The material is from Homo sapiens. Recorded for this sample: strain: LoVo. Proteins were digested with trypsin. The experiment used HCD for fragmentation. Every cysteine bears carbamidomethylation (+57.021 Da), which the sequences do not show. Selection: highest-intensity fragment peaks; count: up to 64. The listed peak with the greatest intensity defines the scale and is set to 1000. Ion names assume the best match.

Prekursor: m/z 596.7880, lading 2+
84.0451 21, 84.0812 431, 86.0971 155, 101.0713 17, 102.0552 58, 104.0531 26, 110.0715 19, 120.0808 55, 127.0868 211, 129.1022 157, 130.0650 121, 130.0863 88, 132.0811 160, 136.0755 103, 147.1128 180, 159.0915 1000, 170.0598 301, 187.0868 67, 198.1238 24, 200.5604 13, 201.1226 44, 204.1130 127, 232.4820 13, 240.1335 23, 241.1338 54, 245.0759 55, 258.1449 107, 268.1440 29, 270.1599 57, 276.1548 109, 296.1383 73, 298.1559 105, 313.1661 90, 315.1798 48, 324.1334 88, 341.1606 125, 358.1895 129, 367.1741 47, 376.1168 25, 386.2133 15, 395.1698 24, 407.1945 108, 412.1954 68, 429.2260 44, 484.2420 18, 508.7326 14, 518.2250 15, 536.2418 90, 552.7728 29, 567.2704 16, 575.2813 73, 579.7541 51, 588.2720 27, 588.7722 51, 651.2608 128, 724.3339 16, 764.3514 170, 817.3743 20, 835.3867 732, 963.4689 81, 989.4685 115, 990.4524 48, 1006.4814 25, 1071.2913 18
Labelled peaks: y1 +K at 147.1128; y2 +E at 276.1548; y3 +M at 407.1945; y4 +E at 536.2418; y5 +D at 651.2608; y6 +L at 764.3514; y7 +A at 835.3867; y8 +K at 963.4689; b2 +[Carbamyl]-WK at 358.1895; b3 +A at 429.2260; y1-H2O at 129.1022; y1-NH3 at 130.0863; y2-H2O at 258.1449; y4-H2O at 518.2250; y7-H2O at 817.3743; b2-NH3 at 341.1606; b3-NH3 at 412.1954; parent-NH3²⁺ at 588.2720; int. DE at 245.0759; int. DEM at 376.1168; imm(E-H2O) at 84.0451; imm(K-NH3) at 84.0812; imm(L/I) at 86.0971; imm(E) at 102.0552; imm(M) at 104.0531; imm(W) at 159.0915
Putative IDs:
  [Carbamyl]-WKALDEMEK | 60%
  WK[Carbamyl]ALDEMEK | 40%
The doubt is over which residue is modified.
Protein: Paraspeckle component 1 (PSPC1, Q8WXF1)
Position in protein: 279-287
Taxon: Homo sapiens